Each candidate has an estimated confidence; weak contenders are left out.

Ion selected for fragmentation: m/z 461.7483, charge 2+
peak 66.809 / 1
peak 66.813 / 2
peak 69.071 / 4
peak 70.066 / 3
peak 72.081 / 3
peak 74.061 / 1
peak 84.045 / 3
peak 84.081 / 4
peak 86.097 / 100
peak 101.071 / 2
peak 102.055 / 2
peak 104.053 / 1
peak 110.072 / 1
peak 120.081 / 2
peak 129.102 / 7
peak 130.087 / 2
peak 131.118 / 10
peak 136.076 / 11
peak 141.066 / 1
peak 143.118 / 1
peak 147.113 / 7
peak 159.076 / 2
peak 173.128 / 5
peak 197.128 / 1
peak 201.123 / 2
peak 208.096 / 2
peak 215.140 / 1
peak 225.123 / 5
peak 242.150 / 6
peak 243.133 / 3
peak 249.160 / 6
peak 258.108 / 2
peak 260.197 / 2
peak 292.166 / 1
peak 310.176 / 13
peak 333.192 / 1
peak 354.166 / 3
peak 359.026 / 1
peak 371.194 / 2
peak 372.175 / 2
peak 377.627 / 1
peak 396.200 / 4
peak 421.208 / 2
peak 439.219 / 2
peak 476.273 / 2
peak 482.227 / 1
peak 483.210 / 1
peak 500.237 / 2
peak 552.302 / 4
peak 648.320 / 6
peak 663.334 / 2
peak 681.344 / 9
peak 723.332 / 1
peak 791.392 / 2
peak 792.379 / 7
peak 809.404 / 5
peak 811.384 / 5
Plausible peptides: {"IQELEYK": 0.99}
Monoisotopic mass: 921.4807 Da | Precursor error: +1.4 ppm | Intensity explained: 75% | Bonds covered: 6 of 6 | Species: Giardia intestinalis | Stretches of unproven order: none
Peak labels:
147.113 → y(1)
310.176 → y(2)
439.219 → y(3)
552.302 → y(4)
681.344 → y(5)
809.404 → y(6)
242.150 → b(2)
371.194 → b(3)
129.102 → y(1)-H2O
130.087 → y(1)-NH3
292.166 → y(2)-H2O
421.208 → y(3)-H2O
663.334 → y(5)-H2O
791.392 → y(6)-H2O
792.379 → y(6)-NH3
396.200 → y(6)-H2O++
225.123 → b(2)-NH3
354.166 → b(3)-NH3
215.140 → EL-CO internal
243.133 → EL internal
258.108 → QE internal
372.175 → ELE internal
500.237 → QELE internal
84.045 → immonium E-H2O
84.081 → immonium K-NH3
86.097 → immonium L/I
101.071 → immonium Q
102.055 → immonium E
136.076 → immonium Y

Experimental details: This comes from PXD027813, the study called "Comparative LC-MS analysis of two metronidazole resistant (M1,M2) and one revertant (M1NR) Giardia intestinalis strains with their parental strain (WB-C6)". Material from Giardia lamblia ATCC 50803 was analysed. Experimental condition: material: trophozoite cells; medium: TYI-S-33; strain: WB-C6; genotype: parental, metronidazole sensitive. The digestion used trypsin. Instrument and fragmentation method: Q Exactive Plus, HCD.